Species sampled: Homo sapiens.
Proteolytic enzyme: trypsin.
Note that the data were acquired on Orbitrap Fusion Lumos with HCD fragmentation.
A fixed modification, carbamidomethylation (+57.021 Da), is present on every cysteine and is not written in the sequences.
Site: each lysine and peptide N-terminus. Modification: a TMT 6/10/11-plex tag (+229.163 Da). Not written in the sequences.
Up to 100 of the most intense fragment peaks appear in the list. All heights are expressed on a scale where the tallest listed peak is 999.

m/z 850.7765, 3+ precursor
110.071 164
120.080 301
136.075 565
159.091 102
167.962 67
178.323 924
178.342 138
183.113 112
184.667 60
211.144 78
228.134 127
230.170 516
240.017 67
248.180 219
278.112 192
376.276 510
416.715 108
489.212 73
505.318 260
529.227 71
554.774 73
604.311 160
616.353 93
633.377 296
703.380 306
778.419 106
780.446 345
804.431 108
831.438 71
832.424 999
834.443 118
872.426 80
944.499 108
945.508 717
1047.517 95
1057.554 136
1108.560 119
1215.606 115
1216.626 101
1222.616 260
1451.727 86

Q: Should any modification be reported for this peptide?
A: The answer is no.

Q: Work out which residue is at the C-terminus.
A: The residue is lysine (K).

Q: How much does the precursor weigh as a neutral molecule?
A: The calculation (m/z − 1.00728) × 3 returns 2549.308 Da.

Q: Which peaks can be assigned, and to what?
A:
b6 832.424
b7 945.508
immonium Y 136.075
whole tag 230.170
y1 376.276
y4 780.446
b5 703.380
immonium F 120.080
y3 633.377
b9 1222.616
y2 505.318
internal YN 278.112
b4 604.311
y6 1057.554
internal NL 228.134
b8 1108.560
y8 1215.606
a6 804.431
y3-NH3 616.353

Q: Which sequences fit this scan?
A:
* TDGTVEIYNLSANYFQEK	99%

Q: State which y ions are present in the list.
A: y1, y2, y3, y4, y6 and y8.

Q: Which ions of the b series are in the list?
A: b4, b5, b6, b7, b8 and b9.